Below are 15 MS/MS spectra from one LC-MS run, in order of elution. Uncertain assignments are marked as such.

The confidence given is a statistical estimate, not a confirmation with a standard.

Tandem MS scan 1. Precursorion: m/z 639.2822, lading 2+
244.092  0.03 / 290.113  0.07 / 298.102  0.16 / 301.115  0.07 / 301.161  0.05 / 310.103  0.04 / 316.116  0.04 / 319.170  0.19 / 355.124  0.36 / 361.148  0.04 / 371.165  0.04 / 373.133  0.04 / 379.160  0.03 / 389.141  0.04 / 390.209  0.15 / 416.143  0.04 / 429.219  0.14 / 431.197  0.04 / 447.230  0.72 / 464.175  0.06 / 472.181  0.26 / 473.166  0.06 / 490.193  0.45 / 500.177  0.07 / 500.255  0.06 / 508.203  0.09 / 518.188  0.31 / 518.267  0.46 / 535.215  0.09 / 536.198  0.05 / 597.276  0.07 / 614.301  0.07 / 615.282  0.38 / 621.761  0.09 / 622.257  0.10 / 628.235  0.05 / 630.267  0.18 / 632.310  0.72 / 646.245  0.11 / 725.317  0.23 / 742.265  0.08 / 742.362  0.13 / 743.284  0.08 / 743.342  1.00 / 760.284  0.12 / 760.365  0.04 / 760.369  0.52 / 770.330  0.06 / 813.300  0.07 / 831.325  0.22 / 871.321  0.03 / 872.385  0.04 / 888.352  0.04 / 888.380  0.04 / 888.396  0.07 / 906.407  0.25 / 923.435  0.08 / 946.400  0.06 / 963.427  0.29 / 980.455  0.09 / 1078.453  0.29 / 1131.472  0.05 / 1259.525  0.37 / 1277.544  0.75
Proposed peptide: [Glu->pyro-Glu]-EADGYQNAGASGR
Probability: 75%
Measured neutral mass: 1276.550 Da
Explained peaks:
- y8-NH3, 743.342
- precursor, 1277.544
- y5, 447.230
- y7, 632.310
- y8, 760.369
- y6, 518.267
- a5, 490.193
- y7-NH3, 615.282
- b4, 355.124
- b5, 518.188
- y11-NH3, 1078.453
- y10-NH3, 963.427
- y9-NH3, 906.407
- b8, 831.325
- y3, 319.170
- precursor-H2O(2+), 630.267
- b3, 298.102
- y4, 390.209
- y5-H2O, 429.219
- y8-H2O, 742.362
- b7, 760.284
- b6, 646.245
- y10, 980.455
- y9, 923.435
- b5-H2O, 500.177
- y7-H2O, 614.301
- internal DGYQ, 464.175
- y6-H2O, 500.255
- b6-H2O, 628.235
- y3-H2O, 301.161
- b9, 888.352
- internal QNAG, 371.165
- internal ADG, 244.092
- b9-NH3, 871.321

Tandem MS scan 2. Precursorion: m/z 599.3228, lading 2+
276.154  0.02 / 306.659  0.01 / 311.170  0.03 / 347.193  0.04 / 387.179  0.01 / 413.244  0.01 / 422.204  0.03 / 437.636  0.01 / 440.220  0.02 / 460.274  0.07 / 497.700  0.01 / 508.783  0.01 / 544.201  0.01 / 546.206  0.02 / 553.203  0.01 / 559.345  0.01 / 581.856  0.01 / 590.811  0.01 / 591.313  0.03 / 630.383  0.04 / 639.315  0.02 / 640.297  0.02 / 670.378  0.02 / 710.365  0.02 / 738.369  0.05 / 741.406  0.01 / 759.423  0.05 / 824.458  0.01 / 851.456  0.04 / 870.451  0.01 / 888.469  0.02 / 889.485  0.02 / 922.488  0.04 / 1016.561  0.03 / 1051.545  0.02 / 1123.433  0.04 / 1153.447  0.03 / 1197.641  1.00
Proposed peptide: no reliable match
Measured neutral mass: 1196.631 Da

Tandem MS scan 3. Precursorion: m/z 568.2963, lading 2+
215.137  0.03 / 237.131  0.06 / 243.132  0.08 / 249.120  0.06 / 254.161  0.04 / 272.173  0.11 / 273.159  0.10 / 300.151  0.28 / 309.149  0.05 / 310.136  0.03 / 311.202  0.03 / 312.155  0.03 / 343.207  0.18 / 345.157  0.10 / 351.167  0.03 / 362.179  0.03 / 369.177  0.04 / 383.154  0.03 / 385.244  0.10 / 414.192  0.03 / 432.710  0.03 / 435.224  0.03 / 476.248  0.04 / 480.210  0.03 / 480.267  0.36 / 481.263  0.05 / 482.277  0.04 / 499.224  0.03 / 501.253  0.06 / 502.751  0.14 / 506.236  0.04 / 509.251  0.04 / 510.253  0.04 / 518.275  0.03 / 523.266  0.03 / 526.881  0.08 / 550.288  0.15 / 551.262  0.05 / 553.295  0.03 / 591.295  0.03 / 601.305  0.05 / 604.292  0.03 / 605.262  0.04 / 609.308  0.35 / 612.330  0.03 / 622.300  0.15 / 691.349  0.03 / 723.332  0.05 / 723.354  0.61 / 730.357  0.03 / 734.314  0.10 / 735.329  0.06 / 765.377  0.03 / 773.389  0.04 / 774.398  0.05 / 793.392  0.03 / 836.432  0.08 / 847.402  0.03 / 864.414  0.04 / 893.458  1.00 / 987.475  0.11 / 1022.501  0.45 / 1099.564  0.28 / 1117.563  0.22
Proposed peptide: LEGLNQ[Deamidated]HAPR
Probability: 98%
Modifications: deamidation on Q6
Formula: C48H78N16O16
Taxon: Caulobacter vibrioides
Measured neutral mass: 1134.578 Da
Stretches of unproven order: P9-R10
Explained peaks:
- y8, 893.458
- y6, 723.354
- y9, 1022.501
- y4, 480.267
- y5, 609.308
- b3, 300.151
- y3, 343.207
- y9-H2O(2+), 502.751
- y2, 272.173
- y7, 836.432
- b2, 243.132
- b8, 864.414
- b5-NH3, 510.253
- y2-H2O, 254.161
- a2, 215.137
- y6(2+), 362.179
- b8(2+), 432.710
- b8-NH3, 847.402
- b7, 793.392

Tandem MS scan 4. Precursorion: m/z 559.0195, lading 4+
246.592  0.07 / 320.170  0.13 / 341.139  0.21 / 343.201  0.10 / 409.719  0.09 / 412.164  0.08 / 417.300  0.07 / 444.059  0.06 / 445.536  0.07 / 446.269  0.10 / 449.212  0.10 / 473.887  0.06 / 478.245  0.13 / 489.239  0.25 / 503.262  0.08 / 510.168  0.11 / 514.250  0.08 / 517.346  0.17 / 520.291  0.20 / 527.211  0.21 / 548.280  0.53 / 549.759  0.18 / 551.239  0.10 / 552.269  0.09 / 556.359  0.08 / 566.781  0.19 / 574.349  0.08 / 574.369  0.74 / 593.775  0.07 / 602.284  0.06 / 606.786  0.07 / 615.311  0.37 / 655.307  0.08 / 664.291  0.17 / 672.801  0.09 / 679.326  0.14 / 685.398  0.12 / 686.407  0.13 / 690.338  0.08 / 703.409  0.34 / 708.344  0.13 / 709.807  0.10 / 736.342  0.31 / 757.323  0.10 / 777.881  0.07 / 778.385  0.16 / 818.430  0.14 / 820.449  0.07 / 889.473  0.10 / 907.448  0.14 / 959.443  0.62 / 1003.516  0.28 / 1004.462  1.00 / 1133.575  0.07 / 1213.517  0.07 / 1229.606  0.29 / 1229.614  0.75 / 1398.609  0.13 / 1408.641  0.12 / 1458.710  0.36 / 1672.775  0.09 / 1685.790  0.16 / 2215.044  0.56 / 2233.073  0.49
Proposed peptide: YREVMGAT[Dehydrated]NPENADEGTIRK
Probability: 85%
Modifications: dehydration on T8
Formula: C93H149N29O33S
Taxon: Caulobacter vibrioides
Measured neutral mass: 2232.049 Da
Stretches of unproven order: Y1-R2, A7-N9, T17-K20
Explained peaks:
- b9, 1004.462
- y11, 1229.614
- y5, 574.369
- b4, 548.280
- precursor, 2233.073
- y11(2+), 615.311
- y6, 703.409
- b6, 736.342
- y9, 1003.516
- internal PENAD, 527.211
- a4, 520.291
- y10(2+), 566.781
- b12-NH3(2+), 664.291
- y4, 517.346
- y16, 1685.790
- y7, 818.430
- b5, 679.326
- b13-NH3, 1398.609
- b2, 320.170
- a6, 708.344
- y6-H2O, 685.398
- b14-NH3(2+), 757.323
- y8, 889.473
- b3, 449.212
- y6-H2O(2+), 343.201
- y7(2+), 409.719
- b12(2+), 672.801
- y5-H2O, 556.359
- b11-NH3, 1213.517
- y15(2+), 777.881
- b11-H2O(2+), 606.786

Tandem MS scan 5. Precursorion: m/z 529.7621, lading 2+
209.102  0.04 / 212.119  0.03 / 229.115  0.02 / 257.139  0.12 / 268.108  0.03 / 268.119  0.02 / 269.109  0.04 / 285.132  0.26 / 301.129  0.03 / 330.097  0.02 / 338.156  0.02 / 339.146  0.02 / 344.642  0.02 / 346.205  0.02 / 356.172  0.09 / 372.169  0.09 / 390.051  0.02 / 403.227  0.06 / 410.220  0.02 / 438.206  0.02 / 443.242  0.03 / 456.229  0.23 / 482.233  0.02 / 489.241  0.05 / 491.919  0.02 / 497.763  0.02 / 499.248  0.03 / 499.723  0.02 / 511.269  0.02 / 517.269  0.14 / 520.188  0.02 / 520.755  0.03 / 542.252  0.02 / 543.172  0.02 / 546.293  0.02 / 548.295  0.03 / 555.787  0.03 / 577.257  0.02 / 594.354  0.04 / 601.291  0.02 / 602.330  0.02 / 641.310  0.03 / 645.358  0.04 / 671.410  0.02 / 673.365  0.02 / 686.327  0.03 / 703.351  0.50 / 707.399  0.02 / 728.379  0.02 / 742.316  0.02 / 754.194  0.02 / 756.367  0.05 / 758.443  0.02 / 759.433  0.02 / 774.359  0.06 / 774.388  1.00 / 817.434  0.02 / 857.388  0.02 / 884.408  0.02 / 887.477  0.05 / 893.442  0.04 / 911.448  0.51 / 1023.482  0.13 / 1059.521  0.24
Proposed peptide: FHAWNVER
Probability: 99%
Modifications: none
Formula: C49H67N15O12
Taxon: Caulobacter vibrioides
Measured neutral mass: 1057.510 Da
Stretches of unproven order: V6-E7
Explained peaks:
- y6, 774.388
- y7, 911.448
- y5, 703.351
- b2, 285.132
- y7(2+), 456.229
- y4, 517.269
- a2, 257.139
- internal AWN, 372.169
- b3, 356.172
- y3, 403.227
- y6-H2O, 756.367
- y7-H2O, 893.442
- internal HA, 209.102
- precursor-H2O(2+), 520.755
- y5-NH3, 686.327
- internal WN, 301.129
- b4, 542.252
- b3-H2O, 338.156
- b7, 884.408

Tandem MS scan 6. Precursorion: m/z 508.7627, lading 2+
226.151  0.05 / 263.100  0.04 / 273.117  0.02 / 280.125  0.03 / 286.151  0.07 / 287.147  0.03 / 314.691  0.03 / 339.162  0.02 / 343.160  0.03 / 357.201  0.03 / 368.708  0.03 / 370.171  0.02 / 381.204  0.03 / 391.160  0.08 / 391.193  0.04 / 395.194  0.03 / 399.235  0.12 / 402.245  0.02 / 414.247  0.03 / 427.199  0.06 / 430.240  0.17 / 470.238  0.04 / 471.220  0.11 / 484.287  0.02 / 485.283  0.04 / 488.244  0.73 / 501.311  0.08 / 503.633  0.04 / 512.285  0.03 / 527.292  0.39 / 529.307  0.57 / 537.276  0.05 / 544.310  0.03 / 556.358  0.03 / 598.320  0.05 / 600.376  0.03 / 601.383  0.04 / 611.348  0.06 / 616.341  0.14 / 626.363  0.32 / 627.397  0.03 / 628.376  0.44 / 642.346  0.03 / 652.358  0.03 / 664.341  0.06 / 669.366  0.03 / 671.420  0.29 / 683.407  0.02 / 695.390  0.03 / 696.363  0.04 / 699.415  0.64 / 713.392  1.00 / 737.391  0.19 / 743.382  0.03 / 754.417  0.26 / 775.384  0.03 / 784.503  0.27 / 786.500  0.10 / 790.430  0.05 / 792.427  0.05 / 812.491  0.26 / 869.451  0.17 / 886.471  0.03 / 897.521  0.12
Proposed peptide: FDQVQLQ[Ammonia-loss]R
Probability: 65%
Other candidates: FDQVQ[Ammonia-loss]LQR, 10%
The site of the modification is ambiguous.
Measured neutral mass: 1015.511 Da
Explained peaks under the best match:
- y4, 527.292
- y5, 626.363
- y6, 754.417
- y6-NH3, 737.391
- y7, 869.451
- y3, 399.235
- internal DQVQ, 471.220
- b3, 391.160
- y2, 286.151
- b2, 263.100
- internal DQV, 343.160

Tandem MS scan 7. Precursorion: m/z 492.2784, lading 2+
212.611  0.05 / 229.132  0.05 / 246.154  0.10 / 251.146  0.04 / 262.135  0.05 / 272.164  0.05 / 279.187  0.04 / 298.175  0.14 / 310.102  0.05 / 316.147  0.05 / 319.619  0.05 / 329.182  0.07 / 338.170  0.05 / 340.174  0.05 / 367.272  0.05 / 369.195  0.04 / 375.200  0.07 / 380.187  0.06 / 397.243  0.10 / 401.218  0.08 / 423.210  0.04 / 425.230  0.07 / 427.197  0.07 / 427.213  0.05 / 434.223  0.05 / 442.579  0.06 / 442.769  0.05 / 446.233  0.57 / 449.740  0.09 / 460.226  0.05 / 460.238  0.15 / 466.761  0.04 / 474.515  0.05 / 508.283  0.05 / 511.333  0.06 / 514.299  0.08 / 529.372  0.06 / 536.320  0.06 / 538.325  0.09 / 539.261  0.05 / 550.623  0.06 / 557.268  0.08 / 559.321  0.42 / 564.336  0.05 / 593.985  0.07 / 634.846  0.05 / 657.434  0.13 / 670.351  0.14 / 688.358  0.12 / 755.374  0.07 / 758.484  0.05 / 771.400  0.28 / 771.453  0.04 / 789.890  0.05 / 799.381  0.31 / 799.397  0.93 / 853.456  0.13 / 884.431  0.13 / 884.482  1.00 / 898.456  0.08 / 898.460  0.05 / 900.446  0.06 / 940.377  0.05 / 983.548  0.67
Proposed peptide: VLT[Dehydrated]ELAEAR
Probability: 80%
Other candidates: VLTE[Dehydrated]LAEAR, 5%
The site of the modification is ambiguous.
Taxon: Caulobacter vibrioides
Measured neutral mass: 982.542 Da
Explained peaks under the best match:
- y8, 884.482
- precursor, 983.548
- y4, 446.233
- y5, 559.321
- y7, 771.400
- y6-H2O, 670.351
- y6, 688.358
- y2, 246.154
- b5, 538.325
- y3, 375.200
- y2-NH3, 229.132

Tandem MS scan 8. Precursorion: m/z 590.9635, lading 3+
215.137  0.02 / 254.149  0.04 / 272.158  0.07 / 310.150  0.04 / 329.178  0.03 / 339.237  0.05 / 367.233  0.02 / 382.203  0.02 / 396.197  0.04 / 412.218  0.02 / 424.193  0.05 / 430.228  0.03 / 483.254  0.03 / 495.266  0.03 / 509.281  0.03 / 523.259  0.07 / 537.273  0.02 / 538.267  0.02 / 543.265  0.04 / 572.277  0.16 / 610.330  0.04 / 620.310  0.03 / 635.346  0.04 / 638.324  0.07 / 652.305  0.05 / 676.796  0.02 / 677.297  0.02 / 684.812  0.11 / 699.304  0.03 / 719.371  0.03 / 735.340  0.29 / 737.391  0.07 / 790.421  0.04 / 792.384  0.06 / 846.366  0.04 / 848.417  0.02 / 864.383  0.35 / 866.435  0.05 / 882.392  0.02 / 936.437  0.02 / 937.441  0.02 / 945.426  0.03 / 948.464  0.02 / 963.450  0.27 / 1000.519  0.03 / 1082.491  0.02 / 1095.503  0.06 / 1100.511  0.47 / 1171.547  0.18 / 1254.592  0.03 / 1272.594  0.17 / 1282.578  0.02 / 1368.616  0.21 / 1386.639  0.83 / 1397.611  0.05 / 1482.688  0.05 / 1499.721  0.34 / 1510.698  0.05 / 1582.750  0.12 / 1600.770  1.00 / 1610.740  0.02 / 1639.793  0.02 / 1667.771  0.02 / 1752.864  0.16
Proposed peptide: GITINTAHVEYET[Dehydrated]ANR
Probability: 60%
Other candidates: GITINTAHVEYE[Dehydrated]TANR, 25%
The site of the modification is ambiguous.
Taxon: Caulobacter vibrioides
Measured neutral mass: 1769.869 Da
Explained peaks under the best match:
- y14, 1600.770
- y12, 1386.639
- y9, 1100.511
- y7, 864.383
- y13, 1499.721
- y6, 735.340
- y8, 963.450
- y12-H2O, 1368.616
- y10, 1171.547
- y11, 1272.594
- y5, 572.277
- y14-H2O, 1582.750
- y12-H2O(2+), 684.812
- b3, 272.158
- y13-NH3, 1482.688
- internal NTAH, 424.193
- y7-H2O, 846.366
- b8-H2O, 790.421
- b3-H2O, 254.149
- internal TAH, 310.150
- y11-H2O, 1254.592
- internal TIN, 329.178
- internal TINT, 430.228
- internal IT, 215.137
- b4-H2O, 367.233
- y15-H2O(2+), 848.417
- y9-H2O, 1082.491

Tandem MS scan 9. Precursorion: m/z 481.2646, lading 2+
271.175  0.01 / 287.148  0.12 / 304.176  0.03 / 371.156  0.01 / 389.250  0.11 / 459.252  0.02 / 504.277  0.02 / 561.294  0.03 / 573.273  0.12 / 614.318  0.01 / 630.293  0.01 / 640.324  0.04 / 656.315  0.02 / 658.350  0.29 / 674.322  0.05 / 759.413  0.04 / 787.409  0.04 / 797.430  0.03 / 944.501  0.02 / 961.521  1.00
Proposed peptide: FRPGDTLR
Probability: 99%
Modifications: none
Formula: C42H68N14O12
Taxon: Caulobacter vibrioides
Measured neutral mass: 960.515 Da
Stretches of unproven order: F1-R2
Explained peaks:
- precursor, 961.521
- y6, 658.350
- b5, 573.273
- y3, 389.250
- b6, 674.322
- a7, 759.413
- b7, 787.409
- b2, 304.176
- y7-NH3, 797.430
- y5, 561.294
- y4, 504.277
- b6-H2O, 656.315
- internal PGDT, 371.156
- y2-NH3, 271.175

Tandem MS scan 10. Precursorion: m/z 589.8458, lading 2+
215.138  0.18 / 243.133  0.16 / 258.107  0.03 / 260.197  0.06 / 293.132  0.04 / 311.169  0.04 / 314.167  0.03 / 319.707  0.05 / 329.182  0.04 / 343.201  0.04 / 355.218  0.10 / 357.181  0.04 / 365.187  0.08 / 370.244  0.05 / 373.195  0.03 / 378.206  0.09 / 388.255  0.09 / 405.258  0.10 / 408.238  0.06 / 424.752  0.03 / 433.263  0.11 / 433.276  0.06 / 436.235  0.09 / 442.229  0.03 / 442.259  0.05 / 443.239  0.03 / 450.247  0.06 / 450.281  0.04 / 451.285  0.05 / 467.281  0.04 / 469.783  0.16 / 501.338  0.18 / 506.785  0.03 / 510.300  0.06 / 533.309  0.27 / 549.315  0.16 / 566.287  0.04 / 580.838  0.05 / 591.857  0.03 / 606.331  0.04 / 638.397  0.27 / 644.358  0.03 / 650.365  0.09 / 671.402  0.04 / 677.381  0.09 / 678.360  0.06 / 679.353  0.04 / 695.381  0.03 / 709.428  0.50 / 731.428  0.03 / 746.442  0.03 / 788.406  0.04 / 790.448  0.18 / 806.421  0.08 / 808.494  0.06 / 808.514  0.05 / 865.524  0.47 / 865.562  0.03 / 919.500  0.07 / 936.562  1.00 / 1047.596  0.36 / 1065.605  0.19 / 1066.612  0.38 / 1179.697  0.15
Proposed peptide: IEAGVAHIQLK
Probability: 99%
Modifications: none
Formula: C53H91N15O15
Taxon: Caulobacter vibrioides
Measured neutral mass: 1177.677 Da
Stretches of unproven order: L10-K11
Explained peaks:
- y9, 936.562
- y6, 709.428
- y8, 865.524
- y10-H2O, 1047.596
- y5, 638.397
- y10(2+), 533.309
- y10, 1065.605
- y4, 501.338
- a2, 215.138
- b2, 243.133
- y8(2+), 433.263
- y6(2+), 355.218
- y3, 388.255
- a7, 650.365
- b9, 919.500
- internal AHIQ, 450.247
- y2, 260.197
- b7, 678.360
- precursor-H2O(2+), 580.838
- y7, 808.514
- y5(2+), 319.707
- y3-H2O, 370.244
- internal EAG, 258.107
- y8-NH3(2+), 424.752
- b3, 314.167

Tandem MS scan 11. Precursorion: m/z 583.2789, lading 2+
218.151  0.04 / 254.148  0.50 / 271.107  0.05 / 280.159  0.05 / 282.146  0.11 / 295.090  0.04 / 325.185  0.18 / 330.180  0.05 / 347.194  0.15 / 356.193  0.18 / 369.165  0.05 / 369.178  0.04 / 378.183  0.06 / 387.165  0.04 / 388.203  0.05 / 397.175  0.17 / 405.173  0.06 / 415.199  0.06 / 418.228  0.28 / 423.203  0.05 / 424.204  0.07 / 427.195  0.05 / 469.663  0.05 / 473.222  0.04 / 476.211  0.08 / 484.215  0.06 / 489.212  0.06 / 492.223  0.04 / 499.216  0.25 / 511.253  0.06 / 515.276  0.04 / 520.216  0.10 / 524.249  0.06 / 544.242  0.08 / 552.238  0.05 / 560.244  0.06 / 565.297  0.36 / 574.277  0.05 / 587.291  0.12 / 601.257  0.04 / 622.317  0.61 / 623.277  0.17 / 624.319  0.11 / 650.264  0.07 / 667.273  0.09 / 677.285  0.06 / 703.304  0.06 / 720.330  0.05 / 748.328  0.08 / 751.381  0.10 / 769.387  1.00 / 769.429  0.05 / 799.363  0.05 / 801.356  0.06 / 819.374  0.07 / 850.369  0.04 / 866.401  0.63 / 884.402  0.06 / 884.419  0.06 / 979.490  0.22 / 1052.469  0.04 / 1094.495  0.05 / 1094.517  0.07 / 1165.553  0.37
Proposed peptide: ADID[Dehydrated]FGFAEAK
Probability: 85%
Modifications: dehydration on D4
Formula: C54H76N12O17
Taxon: Caulobacter vibrioides
Measured neutral mass: 1164.543 Da
Stretches of unproven order: A10-K11
Explained peaks:
- y7, 769.387
- y8, 866.401
- y6, 622.317
- precursor, 1165.553
- y5, 565.297
- y4, 418.228
- y9, 979.490
- b4, 397.175
- y3, 347.194
- b3-H2O, 282.146
- y7-H2O, 751.381
- b7, 748.328
- b5, 544.242
- b8, 819.374
- y10, 1094.517
- internal ID[Dehydrated]FG, 415.199
- b8-H2O, 801.356
- internal FGFA, 423.203
- precursor-H2O(2+), 574.277
- a7, 720.330
- b6, 601.257
- a4, 369.178
- y2, 218.151

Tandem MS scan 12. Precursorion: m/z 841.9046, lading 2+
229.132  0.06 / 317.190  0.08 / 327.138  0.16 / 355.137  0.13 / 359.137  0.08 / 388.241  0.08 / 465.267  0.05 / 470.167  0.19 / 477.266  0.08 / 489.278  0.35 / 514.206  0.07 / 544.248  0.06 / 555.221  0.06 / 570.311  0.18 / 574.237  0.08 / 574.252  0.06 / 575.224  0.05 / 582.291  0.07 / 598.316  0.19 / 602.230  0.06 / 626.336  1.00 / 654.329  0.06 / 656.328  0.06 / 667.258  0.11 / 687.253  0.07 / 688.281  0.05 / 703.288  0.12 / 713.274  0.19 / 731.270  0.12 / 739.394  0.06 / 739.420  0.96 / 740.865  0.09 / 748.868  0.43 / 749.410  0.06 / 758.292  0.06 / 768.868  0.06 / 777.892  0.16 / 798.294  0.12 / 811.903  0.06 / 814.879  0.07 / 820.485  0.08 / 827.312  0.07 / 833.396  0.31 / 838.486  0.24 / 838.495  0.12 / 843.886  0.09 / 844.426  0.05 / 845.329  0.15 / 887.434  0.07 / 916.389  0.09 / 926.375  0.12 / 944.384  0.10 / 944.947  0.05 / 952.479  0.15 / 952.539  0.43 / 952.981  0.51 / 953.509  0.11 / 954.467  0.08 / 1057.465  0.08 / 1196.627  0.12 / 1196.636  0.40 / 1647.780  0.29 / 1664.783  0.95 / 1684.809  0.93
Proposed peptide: EGWN[Deamidated]GWNVLHTAAAR
Probability: 98%
Modifications: deamidation on N4
Formula: C75H107N23O22
Taxon: Caulobacter vibrioides
Measured neutral mass: 1681.795 Da
Stretches of unproven order: E1-G2, W3-N4, G5-W6, T11-A12, A13-R15
Explained peaks:
- y6, 626.336
- y7, 739.420
- y13(2+), 748.868
- y9, 952.539
- y5, 489.278
- precursor-NH3(2+), 833.396
- y8, 838.486
- b4-H2O, 470.167
- y11(2+), 598.316
- b6-H2O, 713.274
- b7, 845.329
- b3-H2O, 355.137
- b8-H2O, 926.375
- b6, 731.270
- b8, 944.384
- a8, 916.389
- b9, 1057.465
- y8-H2O, 820.485
- y3, 317.190
- b7-H2O, 827.312
- y2-NH3, 229.132
- y14-NH3(2+), 768.868

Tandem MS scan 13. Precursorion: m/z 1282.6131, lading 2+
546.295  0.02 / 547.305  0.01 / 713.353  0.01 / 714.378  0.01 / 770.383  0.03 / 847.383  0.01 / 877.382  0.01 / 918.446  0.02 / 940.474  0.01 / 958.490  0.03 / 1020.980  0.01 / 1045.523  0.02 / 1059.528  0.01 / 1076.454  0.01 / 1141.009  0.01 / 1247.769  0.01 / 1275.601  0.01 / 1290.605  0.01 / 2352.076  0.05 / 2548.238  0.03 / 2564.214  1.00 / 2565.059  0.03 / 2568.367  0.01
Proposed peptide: VIAN[Deamidated]GAWGFAATNNMSPESVAQTAR
Probability: 85%
Modifications: deamidation on N4
Formula: C110H170N32O37S
Taxon: Caulobacter vibrioides
Measured neutral mass: 2563.212 Da
Stretches of unproven order: V1-I2, N4-W7, F9-A11, T12-N13, N14-M15, P17-V20, A21-R25
Explained peaks:
- precursor, 2564.214
- y23, 2352.076
- b8, 770.383
- y9, 958.490
- y10, 1045.523
- y5, 546.295
- y22(2+), 1141.009
- b7, 713.353
- b11, 1059.528
- y7-H2O, 714.378
- y12, 1290.605
- y9-H2O, 940.474

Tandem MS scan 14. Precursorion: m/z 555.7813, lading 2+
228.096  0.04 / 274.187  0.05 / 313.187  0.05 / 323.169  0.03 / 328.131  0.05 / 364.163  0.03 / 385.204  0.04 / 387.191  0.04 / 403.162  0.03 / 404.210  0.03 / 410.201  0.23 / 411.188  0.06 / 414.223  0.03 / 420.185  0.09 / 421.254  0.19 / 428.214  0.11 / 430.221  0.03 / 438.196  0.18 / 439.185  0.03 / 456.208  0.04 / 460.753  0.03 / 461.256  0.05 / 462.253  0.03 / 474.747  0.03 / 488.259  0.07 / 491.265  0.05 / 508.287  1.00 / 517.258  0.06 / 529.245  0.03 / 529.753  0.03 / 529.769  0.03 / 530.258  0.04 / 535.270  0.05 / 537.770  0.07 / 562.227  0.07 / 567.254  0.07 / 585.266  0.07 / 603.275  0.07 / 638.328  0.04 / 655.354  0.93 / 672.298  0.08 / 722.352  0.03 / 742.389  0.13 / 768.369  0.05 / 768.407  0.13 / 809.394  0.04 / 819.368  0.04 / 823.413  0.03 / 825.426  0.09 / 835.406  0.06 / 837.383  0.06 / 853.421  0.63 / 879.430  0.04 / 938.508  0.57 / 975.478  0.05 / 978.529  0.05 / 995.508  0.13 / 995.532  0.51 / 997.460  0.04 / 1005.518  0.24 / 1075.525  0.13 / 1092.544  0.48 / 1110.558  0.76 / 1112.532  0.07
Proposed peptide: DGLT[Dehydrated]SFSFVR
Probability: 80%
Other candidates: DGLTS[Dehydrated]FSFVR, 5%
The site of the modification is ambiguous.
Taxon: Caulobacter vibrioides
Measured neutral mass: 1109.548 Da
Explained peaks under the best match:
- y4, 508.287
- y5, 655.354
- precursor, 1110.558
- y8, 938.508
- y9, 995.532
- y3, 421.254
- b5-H2O, 438.196
- y6, 742.389
- a5, 428.214
- y7, 825.426
- b7-H2O, 672.298
- b6-H2O, 585.266
- b6, 603.275
- b8, 837.383
- y4-NH3, 491.265
- y2, 274.187
- b8-H2O, 819.368
- b5, 456.208
- y5-NH3, 638.328
- y8-H2O(2+), 460.753
- y7-H2O(2+), 404.210

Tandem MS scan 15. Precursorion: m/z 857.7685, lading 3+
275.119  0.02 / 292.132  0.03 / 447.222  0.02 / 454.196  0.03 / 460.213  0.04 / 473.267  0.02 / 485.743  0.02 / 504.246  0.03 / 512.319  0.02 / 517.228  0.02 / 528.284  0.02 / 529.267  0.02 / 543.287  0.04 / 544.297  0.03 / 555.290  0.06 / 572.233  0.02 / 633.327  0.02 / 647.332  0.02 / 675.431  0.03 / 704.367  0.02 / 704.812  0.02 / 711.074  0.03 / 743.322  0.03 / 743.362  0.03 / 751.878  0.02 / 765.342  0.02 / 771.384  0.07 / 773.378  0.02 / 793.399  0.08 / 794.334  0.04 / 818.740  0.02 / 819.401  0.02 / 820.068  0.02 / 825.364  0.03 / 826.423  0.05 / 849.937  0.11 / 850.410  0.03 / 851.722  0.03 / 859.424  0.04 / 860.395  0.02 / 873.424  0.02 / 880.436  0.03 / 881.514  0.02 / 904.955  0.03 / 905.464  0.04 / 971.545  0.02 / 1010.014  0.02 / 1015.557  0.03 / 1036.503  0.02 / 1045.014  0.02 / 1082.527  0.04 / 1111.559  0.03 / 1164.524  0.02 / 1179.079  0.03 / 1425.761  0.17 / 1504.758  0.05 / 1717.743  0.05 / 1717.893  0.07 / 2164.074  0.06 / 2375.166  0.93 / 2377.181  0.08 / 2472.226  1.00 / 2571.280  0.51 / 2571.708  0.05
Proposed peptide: VPPGGFIAMAQPLKDGQVTFDDGT[Dehydrated]K
Probability: 15%
Other candidates: VPPGGFIAMAQPLKDGQVTFDD[Dehydrated]GTK, 5%; VPPGGFIAMAQPLKDGQVTFD[Dehydrated]DGTK, 5%
The site of the modification is ambiguous.
Measured neutral mass: 2570.284 Da
Explained peaks under the best match:
- y24, 2472.226
- y23, 2375.166
- precursor, 2571.280
- b6, 555.290
- y20, 2164.074
- y14-NH3(2+), 743.362
- y23-H2O(2+), 1179.079
- y7, 765.342
- y11, 1164.524
- y14(2+), 751.878
- y5, 517.228

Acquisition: Taxonomy: Caulobacter vibrioides NA1000. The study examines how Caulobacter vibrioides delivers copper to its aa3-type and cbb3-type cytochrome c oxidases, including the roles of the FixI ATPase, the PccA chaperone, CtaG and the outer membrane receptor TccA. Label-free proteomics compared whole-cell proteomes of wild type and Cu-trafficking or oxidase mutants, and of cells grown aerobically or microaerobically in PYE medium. Proteolytic enzyme: trypsin. The experiment used timsTOF Pro as its mass spectrometer.